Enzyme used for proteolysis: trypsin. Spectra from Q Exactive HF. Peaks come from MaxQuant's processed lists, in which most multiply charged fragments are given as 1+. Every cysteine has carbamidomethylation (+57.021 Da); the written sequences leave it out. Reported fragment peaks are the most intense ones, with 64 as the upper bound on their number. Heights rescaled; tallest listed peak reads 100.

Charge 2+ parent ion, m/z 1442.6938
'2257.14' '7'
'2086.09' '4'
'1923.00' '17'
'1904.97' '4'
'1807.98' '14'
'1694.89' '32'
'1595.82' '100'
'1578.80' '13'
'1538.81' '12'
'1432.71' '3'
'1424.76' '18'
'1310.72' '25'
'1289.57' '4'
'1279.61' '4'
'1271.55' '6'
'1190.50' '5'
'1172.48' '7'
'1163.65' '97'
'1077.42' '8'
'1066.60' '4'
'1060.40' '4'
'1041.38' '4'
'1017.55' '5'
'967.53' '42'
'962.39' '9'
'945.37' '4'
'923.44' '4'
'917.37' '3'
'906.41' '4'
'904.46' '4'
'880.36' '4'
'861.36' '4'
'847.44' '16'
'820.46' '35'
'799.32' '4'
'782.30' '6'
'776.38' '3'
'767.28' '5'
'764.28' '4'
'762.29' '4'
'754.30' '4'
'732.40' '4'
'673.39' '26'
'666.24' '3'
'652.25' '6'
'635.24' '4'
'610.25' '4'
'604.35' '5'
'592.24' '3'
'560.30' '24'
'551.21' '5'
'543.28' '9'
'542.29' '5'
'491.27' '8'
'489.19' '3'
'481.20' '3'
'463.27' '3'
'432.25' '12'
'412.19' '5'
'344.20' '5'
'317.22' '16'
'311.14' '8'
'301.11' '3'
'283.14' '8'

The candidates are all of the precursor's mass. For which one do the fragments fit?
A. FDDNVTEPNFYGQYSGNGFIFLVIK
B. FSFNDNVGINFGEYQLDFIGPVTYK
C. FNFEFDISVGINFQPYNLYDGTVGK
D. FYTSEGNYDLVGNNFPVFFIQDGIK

D.

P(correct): 0.99
Fragment annotation: 317.22: y3+ | 432.25: y4+ | 560.30: y5+ | 673.39: y6+ | 820.46: y7+ | 967.53: y8+ | 1066.60: y9+ | 1163.65: y10+ | 1310.72: y11+ | 1424.76: y12+ | 1538.81: y13+ | 1595.82: y14+ | 1694.89: y15+ | 1807.98: y16+ | 1923.00: y17+ | 2086.09: y18+ | 2257.14: y20+ | 311.14: b2+ | 412.19: b3+ | 799.32: b7+ | 962.39: b8+ | 1077.42: b9+ | 1190.50: b10+ | 1289.57: b11+ | 542.29: y5-H2O+ | 543.28: y5-NH3+ | 1578.80: y14-NH3+ | 481.20: b4-H2O+ | 610.25: b5-H2O+ | 782.30: b7-NH3+ | 945.37: b8-NH3+ | 1060.40: b9-NH3+ | 1172.48: b10-H2O+ | 1271.55: b11-H2O+ | 283.14: a2+ | 301.11: int(EGN) | 344.20: int(FPV) | 491.27: int(FPVF) | 604.35: int(PVFFI)